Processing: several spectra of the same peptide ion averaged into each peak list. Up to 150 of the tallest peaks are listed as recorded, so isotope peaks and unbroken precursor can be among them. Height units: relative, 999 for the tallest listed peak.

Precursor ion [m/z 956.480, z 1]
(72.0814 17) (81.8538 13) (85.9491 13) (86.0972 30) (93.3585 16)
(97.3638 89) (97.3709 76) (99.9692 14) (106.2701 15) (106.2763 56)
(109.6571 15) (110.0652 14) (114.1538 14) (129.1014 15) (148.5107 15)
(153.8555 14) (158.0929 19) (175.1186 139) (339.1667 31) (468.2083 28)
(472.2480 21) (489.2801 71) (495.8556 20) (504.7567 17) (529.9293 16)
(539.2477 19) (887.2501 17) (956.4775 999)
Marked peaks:
ion	m/z
V immonium	72.08
L/I immonium	86.10
y1	175.12
b3	339.17
b4	468.21
y5-NH3	472.25
y5	489.28
b5	539.25
precursor	956.48
Peptide matches:
* Q(pyro)NLEASGVR: 99%
Mods: cyclisation to pyroglutamate on Q1 | Elemental formula: C39H65N13O15 | Monoisotopic mass: 955.4723 Da | Residues whose order the peaks leave open: Q1-L3, S6-V8

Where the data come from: The sample was taken from Escherichia coli. Tandem mass spectra were obtained by HCD.